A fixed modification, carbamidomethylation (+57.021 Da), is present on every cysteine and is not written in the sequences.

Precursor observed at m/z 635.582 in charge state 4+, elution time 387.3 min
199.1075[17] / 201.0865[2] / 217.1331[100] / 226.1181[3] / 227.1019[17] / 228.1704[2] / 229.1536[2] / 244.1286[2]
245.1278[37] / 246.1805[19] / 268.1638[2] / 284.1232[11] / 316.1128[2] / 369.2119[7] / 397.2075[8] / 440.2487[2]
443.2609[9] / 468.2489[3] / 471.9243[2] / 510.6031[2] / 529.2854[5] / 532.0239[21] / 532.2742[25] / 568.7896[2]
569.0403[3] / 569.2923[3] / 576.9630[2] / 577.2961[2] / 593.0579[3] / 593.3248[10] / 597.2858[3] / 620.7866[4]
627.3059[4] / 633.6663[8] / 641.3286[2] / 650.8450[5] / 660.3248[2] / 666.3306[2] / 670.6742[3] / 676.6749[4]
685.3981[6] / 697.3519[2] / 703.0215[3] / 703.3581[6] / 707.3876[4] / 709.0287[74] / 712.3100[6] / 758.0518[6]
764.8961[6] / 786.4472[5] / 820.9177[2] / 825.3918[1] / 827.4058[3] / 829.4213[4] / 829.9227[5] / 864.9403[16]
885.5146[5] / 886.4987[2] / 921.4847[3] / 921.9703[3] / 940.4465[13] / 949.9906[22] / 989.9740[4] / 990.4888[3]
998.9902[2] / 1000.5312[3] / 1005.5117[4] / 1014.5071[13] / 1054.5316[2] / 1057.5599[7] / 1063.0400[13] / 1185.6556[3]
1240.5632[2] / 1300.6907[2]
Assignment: AVPFPEGLAEDIDKGDVTPRGEVK
Probability: 99%
Mods: none; Chemical formula: C112H179N29O38; Monoisotopic mass: 2538.2966 Da; Share of listed intensity explained: 78%; Bonds covered: 19 of 23; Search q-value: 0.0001; Protein match: Tr-type G domain-containing protein (TRIADDRAFT_37398, B3RSP1); Residues: 576-599
Ions assigned:
int(TP): 199.1075
int(AE): 201.0865
int(PF-CO): 217.1331
int(PE): 227.1019
y2-H2O: 228.1704
y2-NH3: 229.1536
int(DK): 244.1286
int(PF): 245.1278
y2: 246.1805
b3: 268.1638
int(PEG): 284.1232
int(AED): 316.1128
int(PEGL): 397.2075
y8++: 443.2609
y13+++: 471.9243
y10++: 529.2854
y21++++: 568.7896
y21++++ M+1: 569.0403
y21++++ M+2: 569.2923
y16+++: 576.9630
y16+++ M+1: 577.2961
y22++++: 593.0579
int(PEGLAE): 597.2858
y18+++: 633.6663
b6: 641.3286
y12++: 650.8450
y19+++: 676.6749
y6: 685.3981
b20+++: 703.3581
y13++: 707.3876
y20+++: 709.0287
y21+++: 758.0518
y14++: 764.8961
y7: 786.4472
y15++: 829.4213
y15++ M+1: 829.9227
y16++: 864.9403
y8: 885.5146
y17++: 921.4847
y18++: 949.9906
y9: 1000.5312
y19-H2O++: 1005.5117
y19++: 1014.5071
b20++: 1054.5316
y10: 1057.5599
y20++: 1063.0400
y11: 1185.6556
y12: 1300.6907

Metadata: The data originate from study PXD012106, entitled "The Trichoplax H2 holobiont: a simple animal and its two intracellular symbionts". The biological source of the sample is Trichoplax sp. H2. Conditions of this sample: material: whole animals. Cleavage enzyme: trypsin. Fragment spectra were generated by HCD and measured on Q Exactive.